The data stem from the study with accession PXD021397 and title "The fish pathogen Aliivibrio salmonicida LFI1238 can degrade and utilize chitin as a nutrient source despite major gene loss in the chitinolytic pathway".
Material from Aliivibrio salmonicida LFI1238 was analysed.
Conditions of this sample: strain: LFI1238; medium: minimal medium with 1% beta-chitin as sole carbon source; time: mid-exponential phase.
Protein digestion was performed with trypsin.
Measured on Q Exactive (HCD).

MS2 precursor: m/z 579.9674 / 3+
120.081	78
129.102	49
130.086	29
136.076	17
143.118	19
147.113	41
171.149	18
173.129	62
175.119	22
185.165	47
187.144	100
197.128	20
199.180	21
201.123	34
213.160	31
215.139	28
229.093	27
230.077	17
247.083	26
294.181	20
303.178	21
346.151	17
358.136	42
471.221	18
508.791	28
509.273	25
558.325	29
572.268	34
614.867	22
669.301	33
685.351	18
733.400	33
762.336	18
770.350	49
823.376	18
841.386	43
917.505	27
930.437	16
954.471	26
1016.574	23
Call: TINNEIVLATC(+57.02)GSAFK
ID confidence: confident, 99%
Monoisotopic mass: 1736.8767 Da; Precursor mass error: +2.1 ppm; Matched intensity: 62%; Cleavages seen: 10 of 15; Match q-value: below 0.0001; Measured neutral mass: 1736.880 Da; Order taken from the database: T1-I2, N3-E5, G12-A14
Labelled peaks: 120.081 immonium F | 129.102 y_1-18 | 130.086 y_1-17 | 147.113 y_1 | 185.165 internal IV-28 | 187.144 a_2 | 197.128 b_2-18 | 213.160 internal IV | 215.139 b_2 | 229.093 internal NN | 294.181 y_2 | 358.136 internal NNE | 471.221 internal INNE | 509.273 y_5 | 572.268 b_5 | 669.301 y_6 | 685.351 b_6 | 770.350 y_7 | 823.376 y_8-18 | 841.386 y_8 | 954.471 y_9